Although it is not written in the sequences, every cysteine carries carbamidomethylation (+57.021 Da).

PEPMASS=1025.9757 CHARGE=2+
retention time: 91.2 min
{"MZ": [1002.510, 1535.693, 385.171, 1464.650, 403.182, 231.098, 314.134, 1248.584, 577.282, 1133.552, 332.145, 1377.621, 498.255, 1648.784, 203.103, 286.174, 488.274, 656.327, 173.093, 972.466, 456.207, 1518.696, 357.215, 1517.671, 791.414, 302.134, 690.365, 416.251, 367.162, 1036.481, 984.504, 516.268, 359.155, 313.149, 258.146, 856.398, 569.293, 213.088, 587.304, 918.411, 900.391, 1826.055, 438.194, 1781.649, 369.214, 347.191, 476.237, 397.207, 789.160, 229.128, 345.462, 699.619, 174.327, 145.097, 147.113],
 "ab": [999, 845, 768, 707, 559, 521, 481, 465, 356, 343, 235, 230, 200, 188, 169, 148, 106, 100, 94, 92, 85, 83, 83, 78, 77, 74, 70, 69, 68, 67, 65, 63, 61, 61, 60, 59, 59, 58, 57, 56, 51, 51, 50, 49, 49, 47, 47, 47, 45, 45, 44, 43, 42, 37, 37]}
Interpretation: TQ[Deamidated]TAIASEDMPNTLTEAEK
Confidence: 0.98
Modified residues: deamidation on Q2; Molecular formula: C84H139N21O36S; Error: -2.1 ppm; Bonds covered: 15 of 18; Measured neutral mass: 2049.937 Da; Stretches of unproven order: T1-Q2, P11-N12, A17-E18
Fragment ions: 147.113 [y_1], 347.191 [y_3], 476.237 [y_4], 577.282 [y_5], 690.365 [y_6], 791.414 [y_7], 1002.510 [y_9], 1133.552 [y_10], 1248.584 [y_11], 1377.621 [y_12], 1464.650 [y_13], 1535.693 [y_14], 1648.784 [y_15], 231.098 [b_2], 332.145 [b_3], 403.182 [b_4], 516.268 [b_5], 587.304 [b_6], 918.411 [b_9], 258.146 [y_2-H2O], 984.504 [y_9-H2O], 1517.671 [y_14-H2O], 213.088 [b_2-H2O], 314.134 [b_3-H2O], 385.171 [b_4-H2O], 498.255 [b_5-H2O], 569.293 [b_6-H2O], 656.327 [b_7-H2O], 900.391 [b_9-H2O], 203.103 [a_2], 488.274 [a_5], 145.097 [internal TA-CO], 173.093 [internal TA], 286.174 [internal TAI], 302.134 [internal Q[Deamidated]TA], 313.149 [internal PNT], 357.215 [internal TAIA]

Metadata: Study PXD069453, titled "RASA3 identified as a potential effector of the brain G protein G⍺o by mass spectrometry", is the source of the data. Sample from Mus musculus. Sample conditions: material: whole brain lysate immunoprecipitate; treatment: control IgG IP; extract: gel plug in-gel tryptic digest. Proteolysis was carried out with trypsin. Fragmentation by HCD; spectra measured on Q Exactive Plus.